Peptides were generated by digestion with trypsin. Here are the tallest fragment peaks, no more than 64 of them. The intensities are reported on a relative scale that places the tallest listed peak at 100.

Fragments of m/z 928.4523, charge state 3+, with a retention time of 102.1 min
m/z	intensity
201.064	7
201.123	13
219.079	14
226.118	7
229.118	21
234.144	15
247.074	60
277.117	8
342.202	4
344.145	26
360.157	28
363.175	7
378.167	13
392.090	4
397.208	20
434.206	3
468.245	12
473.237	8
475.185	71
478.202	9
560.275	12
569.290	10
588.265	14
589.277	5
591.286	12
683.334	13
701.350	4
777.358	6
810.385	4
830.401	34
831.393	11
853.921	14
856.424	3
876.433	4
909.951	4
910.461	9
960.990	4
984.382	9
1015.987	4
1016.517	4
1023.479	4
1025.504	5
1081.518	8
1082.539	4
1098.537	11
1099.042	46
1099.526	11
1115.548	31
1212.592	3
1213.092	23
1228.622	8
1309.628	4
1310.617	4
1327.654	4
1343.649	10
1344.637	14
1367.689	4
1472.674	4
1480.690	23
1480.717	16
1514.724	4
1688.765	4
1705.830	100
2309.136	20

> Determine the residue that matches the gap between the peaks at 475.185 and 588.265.
They sit 113.080 apart, and that matches leucine or isoleucine (L/I) (residue mass 113.084).

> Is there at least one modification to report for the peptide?
No modifications to list.

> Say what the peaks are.
* 234.144 = y2 +SK
* 397.208 = y3 +Y
* 468.245 = y4 +A
* 569.290 = y5 +T
* 683.334 = y6 +N
* 830.401 = y7 +F
* 1115.548 = y9 +WV
* 1228.622 = y10 +L
* 1343.649 = y11 +D
* 1480.717 = y12 +H
* 1705.830 = y14 +PQ
* 909.951 = y15(2+) +L
* 1098.537 = y18(2+) +FET
* 2309.136 = y19 +I
* 1212.592 = y20(2+) +D
* 247.074 = b2 +MD
* 360.157 = b3 +I
* 475.185 = b4 +D
* 588.265 = b5 +I
* 1015.987 = y17-H2O(2+)
* 1099.526 = b18-NH3(2+)
* 1310.617 = b22-NH3(2+)
* 219.079 = a2
* 560.275 = a5
* 201.123 = internal DI-CO
* 226.118 = internal PQ
* 229.118 = internal DI
* 277.117 = internal FE
* 342.202 = internal IDI
* 344.145 = internal DID
* 363.175 = internal PQH
* 378.167 = internal FET
* 478.202 = internal PQHD
* 591.286 = internal PQHDL

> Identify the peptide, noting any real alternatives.
MDIDIFETLPQHDLWVFNTAYSK (very strong)

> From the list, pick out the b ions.
b2, b3, b4 and b5.